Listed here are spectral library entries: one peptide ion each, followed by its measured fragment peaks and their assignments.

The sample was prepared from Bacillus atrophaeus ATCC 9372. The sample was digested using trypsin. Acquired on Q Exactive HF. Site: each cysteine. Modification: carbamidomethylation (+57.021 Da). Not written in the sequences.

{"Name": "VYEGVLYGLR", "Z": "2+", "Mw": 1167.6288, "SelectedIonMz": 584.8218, "peak_list": [[84.045, 2, "imm(E-18)"], [84.081, 9], [86.097, 38, "imm(L/I)"], [91.055, 2], [102.055, 2, "imm(E)"], [103.219, 1], [104.053, 2], [110.072, 6], [120.081, 9], [127.087, 3], [129.102, 9], [130.065, 2], [130.087, 2], [136.076, 82, "imm(Y)"], [147.112, 4], [157.134, 7], [158.093, 2, "y1-17"], [163.352, 1], [175.119, 11, "y1"], [185.129, 5], [187.071, 4, "int EG"], [203.102, 3], [229.340, 2], [234.145, 2], [235.144, 100, "a2"], [240.133, 2], [258.160, 2], [263.138, 32, "b2"], [265.117, 8, "int YE-28"], [268.126, 1], [270.182, 2, "int GVL"], [272.175, 2], [286.157, 10], [288.201, 2, "y2"], [293.112, 11, "int YE"], [300.155, 3], [313.794, 1], [317.185, 2], [328.198, 2, "y3-17"], [334.172, 2], [345.223, 13, "y3"], [350.132, 6, "int YEG"], [353.219, 2], [381.212, 2], [392.181, 3, "b3"], [399.232, 2], [421.211, 3, "a4"], [449.202, 6, "b4"], [491.260, 4, "y4-17"], [508.286, 22, "y4"], [520.276, 3], [562.291, 2], [604.345, 2, "y5-17"], [621.370, 42, "y5"], [666.307, 2], [667.325, 2], [720.444, 7, "y6"], [777.461, 69, "y7"], [888.498, 9, "y8-18"], [889.489, 3], [906.503, 99, "y8"], [984.454, 4], [1055.499, 3], [1069.564, 14, "y9"]]}
Estimated probability: 99%

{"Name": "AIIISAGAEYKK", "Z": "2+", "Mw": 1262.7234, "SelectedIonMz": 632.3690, "peak_list": [[120.081, 10], [129.102, 18, "y1-18"], [130.086, 6, "y1-17"], [134.618, 2], [136.075, 3, "imm(Y)"], [147.113, 9, "y1"], [157.133, 48, "a2"], [175.118, 4], [177.102, 5], [185.128, 71, "b2"], [199.180, 28, "int II-28"], [201.123, 4, "int IS"], [227.175, 13, "int II"], [249.122, 4], [253.191, 9], [275.206, 6, "y2"], [292.164, 7, "int YK"], [298.211, 53, "b3"], [314.207, 3, "int IIS"], [325.188, 5], [348.642, 2], [367.233, 3], [385.245, 3, "int IISA"], [416.178, 3], [427.225, 4, "y8(2+)"], [438.269, 14, "y3"], [483.766, 7, "y9(2+)"], [540.310, 12, "y10(2+)"], [561.231, 3], [567.308, 3, "y4"], [579.242, 5], [614.292, 3], [616.292, 4], [624.341, 2], [638.341, 4], [664.341, 2], [674.683, 2], [692.312, 3], [695.369, 21, "y6"], [725.343, 3], [766.406, 18, "y7"], [820.423, 3], [835.426, 4, "y8-18"], [853.439, 100, "y8"], [948.505, 3, "y9-18"], [966.522, 64, "y9"], [1079.606, 26, "y10"]]}
Estimated probability: 99%

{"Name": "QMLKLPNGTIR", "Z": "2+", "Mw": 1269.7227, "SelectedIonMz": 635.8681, "peak_list": [[95.093, 10], [110.071, 18], [129.102, 100], [136.075, 22], [169.098, 13], [175.119, 31, "y1"], [185.164, 35], [187.143, 11], [213.159, 9], [234.144, 17], [242.095, 8, "b2-18"], [242.185, 10], [251.150, 9], [260.106, 15, "b2"], [444.279, 32], [530.293, 26], [552.416, 9], [579.832, 16], [586.324, 11], [597.345, 19, "b5-17"], [626.859, 25, "precursor-18(2+)"], [627.357, 35, "precursor-17(2+)"], [657.366, 77, "y6"], [685.360, 15], [727.861, 19], [755.847, 9], [770.447, 39, "y7"], [816.460, 11], [828.444, 12], [898.541, 17, "y8"], [901.470, 14], [931.485, 23], [1011.623, 26, "y9"], [1012.606, 13], [1059.584, 22]]}
Estimated probability: 99%

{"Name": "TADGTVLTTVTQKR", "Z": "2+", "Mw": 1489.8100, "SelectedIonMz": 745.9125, "peak_list": [[130.720, 5], [145.097, 18, "a2"], [158.613, 5], [173.092, 14, "b2"], [175.119, 15, "y1"], [175.135, 4], [240.134, 5], [256.092, 8, "int DGT-18"], [274.103, 5, "int DGT"], [288.120, 7, "b3"], [295.057, 4], [355.159, 6], [378.202, 6], [410.166, 17], [417.259, 5], [428.177, 19, "b5-18"], [446.188, 10, "b5"], [499.251, 7], [509.236, 15], [523.323, 6, "y9(2+)"], [527.245, 19, "b6-18"], [532.317, 12, "y4"], [593.346, 6, "y11-18(2+)"], [602.352, 13, "y11(2+)"], [622.315, 6], [631.384, 18, "y5"], [632.406, 6], [640.330, 7, "b7-18"], [659.866, 9, "y12(2+)"], [667.801, 9], [695.393, 6, "y13(2+)"], [732.435, 26, "y6"], [736.903, 13, "precursor-18(2+)"], [824.356, 5], [833.480, 83, "y7"], [946.564, 100, "y8"], [1045.636, 41, "y9"], [1096.745, 5], [1114.569, 6], [1146.683, 10, "y10"], [1169.322, 5], [1203.711, 7, "y11"], [1318.718, 14, "y12"], [1444.370, 6]]}
Estimated probability: 99%

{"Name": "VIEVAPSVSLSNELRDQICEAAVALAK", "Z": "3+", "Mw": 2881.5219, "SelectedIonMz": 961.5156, "peak_list": [[201.123, 5, "y2-17"], [213.159, 31, "b2"], [218.150, 5, "y2"], [229.117, 5, "int EV"], [243.132, 8, "int IE"], [270.180, 3], [284.196, 3, "int VAL"], [300.154, 7, "int EVA"], [331.233, 6, "y3"], [342.201, 47, "b3"], [361.117, 3, "int CEA"], [368.217, 3], [385.243, 3, "y4-17"], [399.223, 8], [402.269, 12, "y4"], [413.232, 15], [414.243, 3], [441.273, 16, "b4"], [467.285, 3], [484.314, 5, "y5-17"], [501.338, 4, "y5"], [512.308, 8, "b5"], [572.377, 3, "y6"], [791.084, 4], [791.411, 7], [865.415, 3], [891.919, 3], [900.432, 8], [901.465, 5], [927.457, 4], [932.486, 6, "y9"], [935.950, 11], [940.488, 7], [944.476, 7, "y17(2+)"], [971.472, 5], [985.482, 4], [1001.019, 4, "y18(2+)"], [1021.008, 8], [1044.540, 14, "y19(2+)"], [1068.027, 3], [1068.532, 6], [1077.537, 3], [1094.080, 4, "y20(2+)"], [1133.548, 3], [1134.048, 6], [1137.587, 8, "y21(2+)"], [1169.579, 4], [1177.124, 4, "y22-18(2+)"], [1177.607, 6, "y22-17(2+)"], [1178.093, 5], [1186.122, 100, "y22(2+)"], [1188.082, 6], [1198.599, 3], [1221.637, 32, "y23(2+)"], [1271.171, 10, "y24(2+)"], [1271.669, 18, "y24(2+)+i"], [1326.664, 4], [1335.688, 18, "y25(2+)"], [1341.635, 3], [1439.744, 3], [1870.872, 3], [1969.936, 4], [2040.992, 3], [2042.039, 4]]}
Estimated probability: 99%

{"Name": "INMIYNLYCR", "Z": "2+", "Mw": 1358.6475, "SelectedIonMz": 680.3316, "peak_list": [[104.053, 7, "imm(M)"], [110.071, 9], [120.081, 13], [129.102, 20], [130.086, 8], [136.075, 51, "imm(Y)"], [147.112, 18], [159.091, 5], [173.128, 9], [175.118, 19, "y1"], [183.112, 11], [200.138, 11, "a2"], [211.107, 12, "b2-17"], [215.139, 5], [217.136, 10], [228.134, 89, "b2"], [246.090, 8, "int NM"], [249.159, 35], [266.149, 8], [277.155, 16], [278.153, 8], [303.467, 8], [314.152, 5], [317.217, 8], [318.122, 4, "y2-17"], [335.146, 5, "y2"], [342.148, 7, "b3-17"], [359.174, 30, "b3"], [360.188, 14], [378.200, 6], [391.196, 6, "int IYN"], [488.293, 5], [498.211, 15, "y3"], [504.277, 4, "int IYNL"], [519.275, 9], [532.786, 8], [611.295, 9, "y4"], [612.290, 4], [623.276, 5], [632.357, 7], [663.357, 6], [664.349, 7], [669.320, 5], [669.833, 8], [725.338, 29, "y5"], [780.363, 4], [795.427, 9], [797.392, 4], [805.411, 4], [822.368, 5], [850.367, 6], [871.384, 5], [882.455, 31], [884.467, 4], [888.401, 100, "y6"], [906.419, 6], [981.514, 8], [982.533, 5], [1001.483, 44, "y7"], [1082.571, 20], [1084.552, 5], [1132.524, 31, "y8"], [1134.522, 8], [1246.570, 14, "y9"]]}
Estimated probability: 99%